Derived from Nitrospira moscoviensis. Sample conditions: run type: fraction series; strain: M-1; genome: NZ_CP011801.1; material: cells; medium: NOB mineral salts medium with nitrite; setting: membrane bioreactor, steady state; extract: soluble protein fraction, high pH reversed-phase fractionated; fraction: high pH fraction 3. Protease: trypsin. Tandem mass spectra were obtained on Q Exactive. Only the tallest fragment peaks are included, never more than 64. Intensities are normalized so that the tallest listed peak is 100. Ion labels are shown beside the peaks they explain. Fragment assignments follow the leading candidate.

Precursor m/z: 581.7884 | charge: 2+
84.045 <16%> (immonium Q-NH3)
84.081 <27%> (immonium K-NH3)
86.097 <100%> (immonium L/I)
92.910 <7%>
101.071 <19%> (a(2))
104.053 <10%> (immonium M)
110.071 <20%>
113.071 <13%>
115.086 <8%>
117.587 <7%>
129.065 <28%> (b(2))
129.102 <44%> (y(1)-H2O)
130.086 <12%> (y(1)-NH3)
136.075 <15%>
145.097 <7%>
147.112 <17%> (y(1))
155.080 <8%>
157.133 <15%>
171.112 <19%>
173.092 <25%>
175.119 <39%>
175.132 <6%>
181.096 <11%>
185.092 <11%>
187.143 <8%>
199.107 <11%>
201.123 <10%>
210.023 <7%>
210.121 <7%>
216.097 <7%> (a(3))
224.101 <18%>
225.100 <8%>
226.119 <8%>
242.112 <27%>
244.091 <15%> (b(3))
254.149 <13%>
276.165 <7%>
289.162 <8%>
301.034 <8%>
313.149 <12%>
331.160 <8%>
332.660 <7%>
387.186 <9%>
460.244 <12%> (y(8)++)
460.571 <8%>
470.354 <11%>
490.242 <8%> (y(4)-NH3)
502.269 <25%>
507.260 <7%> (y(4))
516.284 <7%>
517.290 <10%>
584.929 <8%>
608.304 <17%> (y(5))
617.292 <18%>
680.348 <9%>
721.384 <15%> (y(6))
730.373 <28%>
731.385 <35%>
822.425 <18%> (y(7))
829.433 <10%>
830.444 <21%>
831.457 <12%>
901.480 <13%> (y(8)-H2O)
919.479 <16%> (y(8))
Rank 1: GADPTLTTQMK, probability 99%
Modifications: none | Chemical formula: C48H83N13O18S | Theoretical neutral mass: 1161.5700 Da | Precursor error: -6.6 ppm | Intensity explained: 40% | Cleavages seen: 7 of 10 | Protein match: Carbamoyl phosphate synthase large chain (carB, A0A0K2GFT3) | Species: Nitrospira moscoviensis
Further peaks fit a co-eluting peptide: ASTAVLDNVNR/2 at m/z 580.31, with 175.119 y(1), 289.162 y(2), 331.160 b(4), 502.269 y(4), 617.292 y(5), 730.373 y(6)